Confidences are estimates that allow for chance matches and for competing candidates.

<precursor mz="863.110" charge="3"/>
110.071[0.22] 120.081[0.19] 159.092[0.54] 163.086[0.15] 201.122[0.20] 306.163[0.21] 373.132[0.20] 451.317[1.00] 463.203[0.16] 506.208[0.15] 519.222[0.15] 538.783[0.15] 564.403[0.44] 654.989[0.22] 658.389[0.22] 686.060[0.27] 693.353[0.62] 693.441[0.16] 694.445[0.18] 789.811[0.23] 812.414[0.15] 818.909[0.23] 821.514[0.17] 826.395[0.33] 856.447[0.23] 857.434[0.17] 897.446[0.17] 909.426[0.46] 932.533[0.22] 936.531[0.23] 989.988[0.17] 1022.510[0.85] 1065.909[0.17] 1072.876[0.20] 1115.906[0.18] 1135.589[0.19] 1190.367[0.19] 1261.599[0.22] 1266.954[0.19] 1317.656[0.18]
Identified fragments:
y(1): 451.317
y(2): 564.403
y(3): 693.441
y(4): 821.514
y(5): 936.531
b(3): 693.353
b(5): 909.426
b(6): 1022.510
b(7): 1135.589
prec-NH3(3+): 857.434
int DQE: 373.132
immonium W: 159.092
Leading candidate: [TMTpro]-SWDTN[Deamidated]LIEC[Carbamidomethyl]NLDQELK[TMTpro] (prob. 0.98)
Share of listed intensity explained: 48%; Source protein: Microtubule-associated protein 1B (MAP1B, P46821); Position in protein: 65-80; Protein's organism: Homo sapiens; Neutral mass: 2586.308 Da; Order not fixed by the main ion series: S1-D3, T4-N5, E8-L11

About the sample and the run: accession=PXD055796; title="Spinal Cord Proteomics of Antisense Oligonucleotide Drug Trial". The sample was sourced from Homo sapiens. Sample details: run type: fraction series; material: spinal cord tissue; extract: high-pH reversed-phase peptide fraction; fraction: 58. The peptides come from proteins digested with trypsin. Tandem mass spectra were obtained on Orbitrap Astral by means of HCD fragmentation.